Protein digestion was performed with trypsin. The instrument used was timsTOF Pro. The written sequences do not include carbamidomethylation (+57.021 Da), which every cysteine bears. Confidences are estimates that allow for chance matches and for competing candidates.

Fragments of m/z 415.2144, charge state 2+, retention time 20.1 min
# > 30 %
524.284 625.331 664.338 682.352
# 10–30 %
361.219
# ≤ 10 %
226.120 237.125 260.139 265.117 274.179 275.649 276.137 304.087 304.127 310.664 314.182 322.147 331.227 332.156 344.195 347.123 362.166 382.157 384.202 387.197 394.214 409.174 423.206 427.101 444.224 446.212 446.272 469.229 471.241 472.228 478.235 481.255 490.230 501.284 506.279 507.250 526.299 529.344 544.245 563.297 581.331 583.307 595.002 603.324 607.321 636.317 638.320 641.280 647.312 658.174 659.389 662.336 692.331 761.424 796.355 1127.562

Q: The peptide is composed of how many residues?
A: Peptide length = 7 residues.

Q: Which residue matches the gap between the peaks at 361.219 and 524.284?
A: A residue mass of 163.063, that of tyrosine (Y), matches the observed gap of 163.065.

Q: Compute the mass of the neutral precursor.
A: 828.414 Da, the result of (m/z minus 1.00728) times 2.

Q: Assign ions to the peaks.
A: 237.125 = internal TY-28 | 265.117 = internal TY | 344.195 = y3-17 | 361.219 = y3 | 409.174 = internal GTYS | 506.279 = y4-18 | 507.250 = y4-17 | 524.284 = y4 | 607.321 = y5-18 | 625.331 = y5 | 664.338 = y6-18 | 682.352 = y6

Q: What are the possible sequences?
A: FGTYSVR
Estimated confidence: 0.99

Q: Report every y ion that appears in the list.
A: y3, y4, y5 and y6.

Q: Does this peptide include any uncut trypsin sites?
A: None were missed.

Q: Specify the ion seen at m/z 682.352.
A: That's y6 at m/z 682.352, in other words the last 6 residues (GTYSVR), charge 1+.